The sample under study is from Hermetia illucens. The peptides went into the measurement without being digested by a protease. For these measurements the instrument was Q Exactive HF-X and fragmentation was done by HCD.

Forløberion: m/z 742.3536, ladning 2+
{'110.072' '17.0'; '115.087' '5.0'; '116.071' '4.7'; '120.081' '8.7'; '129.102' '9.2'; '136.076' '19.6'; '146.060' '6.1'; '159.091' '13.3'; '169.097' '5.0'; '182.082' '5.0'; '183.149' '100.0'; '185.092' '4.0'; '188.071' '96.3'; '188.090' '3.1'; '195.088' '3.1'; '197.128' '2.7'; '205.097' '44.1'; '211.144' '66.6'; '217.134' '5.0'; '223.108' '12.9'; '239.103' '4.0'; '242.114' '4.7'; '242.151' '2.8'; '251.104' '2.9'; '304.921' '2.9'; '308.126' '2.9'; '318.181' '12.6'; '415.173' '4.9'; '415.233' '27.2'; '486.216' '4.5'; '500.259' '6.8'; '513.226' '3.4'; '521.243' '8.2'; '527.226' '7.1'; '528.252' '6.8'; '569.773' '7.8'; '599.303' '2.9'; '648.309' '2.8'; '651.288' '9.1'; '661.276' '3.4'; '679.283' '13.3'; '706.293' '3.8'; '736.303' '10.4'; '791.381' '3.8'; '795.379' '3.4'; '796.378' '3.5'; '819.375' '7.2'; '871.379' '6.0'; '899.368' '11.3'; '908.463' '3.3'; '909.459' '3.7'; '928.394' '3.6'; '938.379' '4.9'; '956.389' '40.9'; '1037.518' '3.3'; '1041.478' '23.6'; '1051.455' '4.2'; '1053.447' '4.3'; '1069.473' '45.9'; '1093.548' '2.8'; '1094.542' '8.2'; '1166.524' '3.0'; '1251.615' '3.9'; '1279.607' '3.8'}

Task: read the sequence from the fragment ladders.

The neutral mass is 1482.693 Da for the 2+ precursor at m/z 742.3536.

We read the y series from the C-terminus, starting from water plus a proton (19.018):
y1 205.097: +186.079 = W
y2 318.181: +113.084 = L/I
y3 415.233: +97.052 = P
Taking the last y ion from MH+ leaves 1068.47 = an open gap

b series (read from the N-terminus; start 1.007, a proton):
b2 251.104: +250.097 = a gap consistent with C + F, or S + Y
b3 308.126: +57.022 = G
b(n) 679.283: +371.157 = an open gap
b(n) 736.303: +57.020 = G
b(n) 899.368: +163.065 = Y
b(n) 956.389: +57.021 = G
b(n) 1069.473: +113.084 = L/I
b(n) 1166.524: +97.051 = P
b(n) 1279.607: +113.083 = L/I
Step from the last b ion to MH+ less water: 186.08 = W

That gives <250.097>G<371.157>GYGLPLW; these steps do not settle the rest. Leu and Ile weigh the same, so both are written L.

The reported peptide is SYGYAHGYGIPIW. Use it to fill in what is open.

The gap of 250.097 is SY, calculated 250.095.
The gap of 371.157 is YAH, calculated 371.159.
Calculated mass 1482.693 Da; observed 1482.693 Da.

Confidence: confident
Assigned peaks:
ion	m/z
y1	205.097
y2	318.181
y3	415.233
b2	251.104
b3	308.126
b6	679.283
b7	736.303
b8	899.368
b9	956.389
b10	1069.473
b11	1166.524
b12	1279.607
b6-H2O	661.276
b9-H2O	938.379
b10-H2O	1051.455
a2	223.108
a6	651.288
a9	928.394
a10	1041.478
a12	1251.615
int HGYG	415.173
imm H	110.072
imm Y	136.076
imm W	159.091